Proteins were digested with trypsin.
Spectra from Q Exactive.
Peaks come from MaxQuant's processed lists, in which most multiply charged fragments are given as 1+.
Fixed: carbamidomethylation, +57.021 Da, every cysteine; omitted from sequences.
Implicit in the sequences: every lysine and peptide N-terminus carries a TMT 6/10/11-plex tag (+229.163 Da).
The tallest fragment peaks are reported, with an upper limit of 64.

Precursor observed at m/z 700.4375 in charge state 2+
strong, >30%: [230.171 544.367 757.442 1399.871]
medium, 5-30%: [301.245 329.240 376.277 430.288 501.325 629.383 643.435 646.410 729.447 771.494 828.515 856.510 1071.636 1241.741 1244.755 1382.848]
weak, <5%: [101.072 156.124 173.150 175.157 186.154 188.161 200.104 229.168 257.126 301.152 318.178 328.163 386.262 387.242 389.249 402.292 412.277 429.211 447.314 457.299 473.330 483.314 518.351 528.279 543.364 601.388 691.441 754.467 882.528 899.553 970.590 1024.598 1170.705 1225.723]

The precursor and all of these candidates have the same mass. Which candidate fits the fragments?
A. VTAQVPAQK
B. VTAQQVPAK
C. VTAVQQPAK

Pick B, VTAQQVPAK.

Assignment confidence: confident
Peaks accounted for: imm Q = 101.072; internal AQ = 200.104; cleaved tag = 230.171; internal QQ = 257.126; internal TAQ = 301.152; a1 = 301.245; internal AQQ = 328.163; b1 = 329.240; y1 = 376.277; a2 = 402.292; b2-H2O = 412.277; internal TAQQ = 429.211; b2 = 430.288; y2 = 447.314; a3 = 473.330; b3-H2O = 483.314; b3 = 501.325; y3 = 544.367; a4 = 601.388; b4 = 629.383; y4 = 643.435; a5 = 729.447; y5-NH3 = 754.467; b5 = 757.442; y5 = 771.494; a6 = 828.515; b6 = 856.510; y6-NH3 = 882.528; y6 = 899.553; y7 = 970.590; b8 = 1024.598; y8 = 1071.636; p = 1399.871